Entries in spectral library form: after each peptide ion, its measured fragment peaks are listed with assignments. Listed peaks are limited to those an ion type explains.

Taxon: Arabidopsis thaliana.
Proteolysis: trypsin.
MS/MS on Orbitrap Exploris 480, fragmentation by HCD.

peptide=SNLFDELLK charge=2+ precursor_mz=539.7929
[120.08,0.221] imm. F
[129.10,0.088] y1-H2O
[130.09,0.103] y1-NH3
[147.11,0.161] y1
[174.09,0.117] a2
[185.06,0.171] b2-NH3
[202.08,1.000] b2
[233.17,0.065] int. LF-CO
[243.14,0.046] int. EL
[245.08,0.140] int. DE
[260.20,0.204] y2
[261.16,0.055] int. LF
[263.10,0.109] int. FD
[298.14,0.051] b3-NH3
[315.17,0.097] b3
[358.16,0.236] int. DEL
[373.28,0.108] y3
[376.19,0.035] int. LFD
[392.15,0.165] int. FDE
[502.32,0.138] y4
[505.23,0.176] int. LFDE
[617.35,0.491] y5
[764.42,0.627] y6
[877.51,0.291] y7
Confidence in the match: 99%

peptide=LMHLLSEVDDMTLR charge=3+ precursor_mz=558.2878
[175.12,0.254] y1
[187.14,0.144] int. TL-CO
[189.09,0.068] int. SE-CO
[201.12,0.137] int. LS
[215.10,0.082] int. VD
[215.14,0.076] int. TL
[217.08,0.132] int. SE
[231.06,0.100] int. DD
[251.15,0.083] int. HL
[269.11,0.073] int. MH
[288.20,0.183] y2
[382.19,0.385] b3
[389.25,0.374] y3
[403.72,0.087] b7-H2O²⁺
[495.28,0.346] b4
[520.29,0.494] y4
[580.37,0.096] a5
[608.36,0.160] b5
[635.32,0.648] y5
[677.38,0.147] b6-H2O
[695.39,0.197] b6
[732.34,0.140] y6-H2O
[750.35,1.000] y6
[806.42,0.176] b7-H2O
[824.44,0.175] b7
[849.42,0.200] y7
Confidence in the match: 90%

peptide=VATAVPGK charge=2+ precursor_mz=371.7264
[129.10,0.104] y1-H2O
[130.09,0.065] y1-NH3
[143.12,0.374] a2
[145.10,0.048] int. AT-CO
[147.11,0.113] y1
[155.08,0.061] int. PG
[171.11,0.205] b2
[173.09,0.118] int. AT
[186.12,0.020] y2-H2O
[197.13,0.035] int. VP
[204.13,0.060] y2
[254.15,0.029] b3-H2O
[272.16,0.032] b3
[283.18,0.049] y3-H2O
[301.19,1.000] y3
[313.19,0.113] y7-H2O²⁺
[325.19,0.030] b4-H2O
[362.72,0.027] p-H2O²⁺
[400.26,0.100] y4
[471.29,0.060] y5
[572.34,0.137] y6
[625.37,0.089] y7-H2O
[643.38,0.100] y7
Confidence in the match: 99%

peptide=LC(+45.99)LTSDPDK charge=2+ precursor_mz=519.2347
[129.10,0.144] y1-H2O
[130.09,0.052] y1-NH3
[147.11,0.176] y1
[187.14,0.072] int. LT-CO
[213.09,0.094] int. DP
[215.14,0.061] int. LT
[235.09,0.778] a2
[262.14,0.072] y2
[263.09,0.394] b2
[341.18,0.088] y3-H2O
[359.19,1.000] y3
[376.17,0.043] b3
[417.20,0.029] int. LTSD
[474.22,0.069] y4
[561.25,0.188] y5
[662.30,0.471] y6
[757.38,0.035] y7-H2O
[775.39,0.571] y7
[924.38,0.415] y8
Confidence in the match: 99%

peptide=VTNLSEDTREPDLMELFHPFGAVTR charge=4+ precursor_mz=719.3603
[120.08,0.071] imm. F
[173.13,0.251] a2
[175.12,0.046] y1
[183.11,0.074] b2-H2O
[201.12,0.173] b2
[216.10,0.095] int. TN
[297.16,0.114] b3-H2O
[315.17,0.108] b3
[374.21,0.068] y7²⁺
[433.74,0.081] y8-H2O²⁺
[442.74,0.131] y8²⁺
[503.30,0.047] y5
[650.36,0.061] y6
[706.03,0.079] y18³⁺
[706.36,0.155] y18³⁺ isotope
[747.42,1.000] y7
[759.40,0.042] y13²⁺
[787.39,0.059] y20³⁺
[816.39,0.344] y21³⁺
[854.09,0.077] y22³⁺
[884.48,0.163] y8
[892.10,0.176] y23³⁺
[925.79,0.084] y24³⁺
[1031.55,0.115] y9
[1224.59,0.042] b11-H2O
Confidence in the match: 99%

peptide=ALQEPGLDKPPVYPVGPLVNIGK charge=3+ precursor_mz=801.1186
[129.10,0.295] y1-H2O
[136.08,0.250] imm. Y
[155.08,0.162] int. PG
[157.13,0.545] a2
[169.13,0.265] int. PV-CO
[185.13,0.522] b2
[197.13,0.174] int. PV
[204.14,0.285] y2
[230.11,0.167] int. QE-CO
[240.10,0.139] int. QE-H2O
[258.11,0.791] int. QE
[268.17,0.220] int. PGL
[313.19,0.791] b3
[371.20,0.139] int. LQE
[383.19,0.545] int. PGLD
[431.26,0.357] y4
[442.23,0.319] b4
[497.31,0.294] y10²⁺
[511.29,0.822] int. PGLDK
[530.33,0.151] y5
[563.36,0.143] int. PVGPLV
[578.84,0.159] y11²⁺
[725.43,0.491] y14²⁺
[740.47,0.325] y7
[797.49,0.708] y8
[896.56,0.209] y9
[980.57,0.608] y19²⁺
[981.07,0.826] y19²⁺ isotope
[993.61,0.966] y10
[1156.68,0.258] y11
[1352.79,0.182] y13
[1449.85,1.000] y14
Confidence in the match: 99%